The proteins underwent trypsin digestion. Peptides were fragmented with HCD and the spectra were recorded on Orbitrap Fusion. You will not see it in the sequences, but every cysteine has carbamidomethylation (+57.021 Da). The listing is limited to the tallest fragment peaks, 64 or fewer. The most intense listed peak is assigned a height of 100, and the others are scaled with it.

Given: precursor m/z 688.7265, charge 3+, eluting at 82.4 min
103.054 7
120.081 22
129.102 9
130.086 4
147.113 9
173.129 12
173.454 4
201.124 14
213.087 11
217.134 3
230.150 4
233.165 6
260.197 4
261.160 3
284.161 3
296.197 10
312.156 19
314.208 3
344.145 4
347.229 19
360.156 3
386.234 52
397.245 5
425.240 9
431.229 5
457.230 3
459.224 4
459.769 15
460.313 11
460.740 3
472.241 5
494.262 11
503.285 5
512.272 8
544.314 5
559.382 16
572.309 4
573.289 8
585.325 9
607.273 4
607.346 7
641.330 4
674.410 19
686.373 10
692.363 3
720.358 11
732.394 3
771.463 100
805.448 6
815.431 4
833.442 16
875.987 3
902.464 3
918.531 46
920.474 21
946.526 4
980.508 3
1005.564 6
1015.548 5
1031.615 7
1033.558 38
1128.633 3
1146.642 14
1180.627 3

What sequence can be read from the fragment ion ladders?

Precursor record: m/z 688.7265 | charge 3+ | neutral mass 2063.158 Da.

y series, C-terminal residue first, counted from water plus a proton (19.018):
y1 147.113: +128.095 = K
y2 260.197: +113.084 = L/I
y3 347.229: +87.032 = S
y4 460.313: +113.084 = L/I
y5 559.382: +99.069 = V
y6 674.410: +115.028 = D
y7 771.463: +97.053 = P
y8 918.531: +147.068 = F
y9 1031.615: +113.084 = L/I
Last y ion to MH+: 1032.55 = residues left unassigned

b series (read from the N-terminus; start 1.007, a proton):
b2 201.124: +200.117 = a gap that fits L/I + S, or T + V (order open)
b3 314.208: +113.084 = L/I
b 805.448: +491.240 = residues left unassigned
b 920.474: +115.026 = D
b 1033.558: +113.084 = L/I
b 1146.642: +113.084 = L/I

Putting the steps together: (200.117 Da)L(491.240 Da)DLLFPDVLSLK. This is not a full sequence. Read L as L or I.

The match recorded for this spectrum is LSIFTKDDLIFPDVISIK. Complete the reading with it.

Gap 200.117 -> LS (200.116)
Gap 491.240 -> FTKD (491.238)
Its calculated mass is 2063.155 Da, and the precursor gives 2063.158.

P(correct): 0.99
What each peak is:
771.463,y7
386.234,y7 2+
918.531,y8
1033.558,b9
120.081,imm(F)
920.474,b8
347.229,y3
312.156,internal PDV
674.410,y6
559.382,y5
459.769,y8 2+
1146.642,b10
201.124,b2
173.129,a2
213.087,internal PD
460.313,y4
296.197,b3-H2O
129.102,y1-H2O
425.240,internal PDVI
147.113,y1
512.272,internal PDVIS
1031.615,y9
1005.564,a9
233.165,internal IF-CO
805.448,b7
1015.548,b9-H2O
544.314,b5-H2O
472.241,internal KDDL
459.224,internal FPDV
260.197,y2
344.145,internal DDL
130.086,y1-NH3
230.150,internal TK
261.160,internal IF
314.208,b3
457.230,internal DDLI
875.987,y15 2+
360.156,internal FPD
1128.633,b10-H2O
902.464,b8-H2O
460.740,b8 2+